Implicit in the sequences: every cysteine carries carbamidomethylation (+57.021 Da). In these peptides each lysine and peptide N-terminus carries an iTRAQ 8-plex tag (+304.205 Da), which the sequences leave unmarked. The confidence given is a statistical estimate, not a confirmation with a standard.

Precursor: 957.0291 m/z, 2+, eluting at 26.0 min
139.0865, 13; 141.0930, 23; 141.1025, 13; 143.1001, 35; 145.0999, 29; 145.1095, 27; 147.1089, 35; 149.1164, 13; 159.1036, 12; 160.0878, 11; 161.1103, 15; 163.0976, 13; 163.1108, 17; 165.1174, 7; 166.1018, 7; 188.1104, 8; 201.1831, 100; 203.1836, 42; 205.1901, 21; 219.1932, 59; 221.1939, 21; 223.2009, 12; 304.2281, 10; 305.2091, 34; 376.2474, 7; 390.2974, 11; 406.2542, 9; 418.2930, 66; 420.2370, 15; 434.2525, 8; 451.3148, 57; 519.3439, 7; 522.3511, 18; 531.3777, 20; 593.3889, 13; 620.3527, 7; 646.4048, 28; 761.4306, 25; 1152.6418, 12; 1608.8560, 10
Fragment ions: y1 +K at 451.31; y2 +A at 522.35; y3 +A at 593.39; b1 +L at 418.29; b2 +L at 531.38; b3 +N[Deamidated] at 646.40; b4 +N[Deamidated] at 761.43; a1 at 390.30; cleaved tag at 305.21
Best match: LLN[Deamidated]N[Deamidated]GQTCIAAK
Confidence: secure, 99%
Runners-up: none
Mods: deamidation on N3 and deamidation on N4
Chemical formula: C68[13C]14H141N21[15N]2O26S
Calculated mass: 1912.0549 Da
Matched intensity: 30%
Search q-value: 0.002
Protein match: Succinate-semialdehyde dehydrogenase [NAD(P)+] (MAE_25340, B0JI58)
Residues: 255-266
Protein's organism: Microcystis aeruginosa
Order taken from the database: G5-I9

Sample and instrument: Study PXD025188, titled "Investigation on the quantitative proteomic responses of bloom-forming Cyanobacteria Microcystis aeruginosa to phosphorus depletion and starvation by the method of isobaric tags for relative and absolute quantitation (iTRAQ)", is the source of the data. Sample source (organism): Microcystis aeruginosa. The sample: strain: FACHB-905; material: cells; medium: BG-11 with varied phosphorus; time: 7 days; mixed conditions: phosphorus 5.4 mg/L (2 replicates), 0.054 mg/L (3 replicates), 0 mg/L (3 replicates); fraction: SCX fraction 5. Proteolysis: trypsin. Instrument: Q Exactive HF; fragmentation: HCD.